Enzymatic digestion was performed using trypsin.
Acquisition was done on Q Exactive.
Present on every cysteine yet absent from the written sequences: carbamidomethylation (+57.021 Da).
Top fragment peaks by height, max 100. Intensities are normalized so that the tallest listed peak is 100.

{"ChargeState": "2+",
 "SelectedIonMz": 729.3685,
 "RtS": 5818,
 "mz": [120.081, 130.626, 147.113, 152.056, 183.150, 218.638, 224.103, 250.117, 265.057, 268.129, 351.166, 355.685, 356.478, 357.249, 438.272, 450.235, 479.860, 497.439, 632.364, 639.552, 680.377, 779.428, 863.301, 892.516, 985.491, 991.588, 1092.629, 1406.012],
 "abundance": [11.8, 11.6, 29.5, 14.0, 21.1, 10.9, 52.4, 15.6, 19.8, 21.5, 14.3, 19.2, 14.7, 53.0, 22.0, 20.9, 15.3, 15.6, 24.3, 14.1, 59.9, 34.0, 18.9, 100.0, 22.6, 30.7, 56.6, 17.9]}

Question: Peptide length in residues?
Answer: Number of residues: 13.

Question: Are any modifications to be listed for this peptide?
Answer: Affirmative: phosphorylation on S1.

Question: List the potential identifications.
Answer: S(+79.97)PTTVLFTSSPIK - 99%

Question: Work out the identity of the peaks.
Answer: 892.516 y8 | 680.377 precursor-H3PO4++ | 1092.629 y10 | 357.249 y3 | 779.428 y7 | 991.588 y9 | 147.113 y1 | 632.364 y6 | 268.129 b3-H3PO4 | 265.057 b2 | 120.081 immonium F

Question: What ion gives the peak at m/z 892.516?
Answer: At m/z 892.516 the ion is y8, which denotes the last 8 residues (LFTSSPIK), charge 1+.

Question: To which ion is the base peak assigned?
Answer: The peak at m/z 892.516 is the ion y8, which here means the last 8 residues (LFTSSPIK), charge 1+.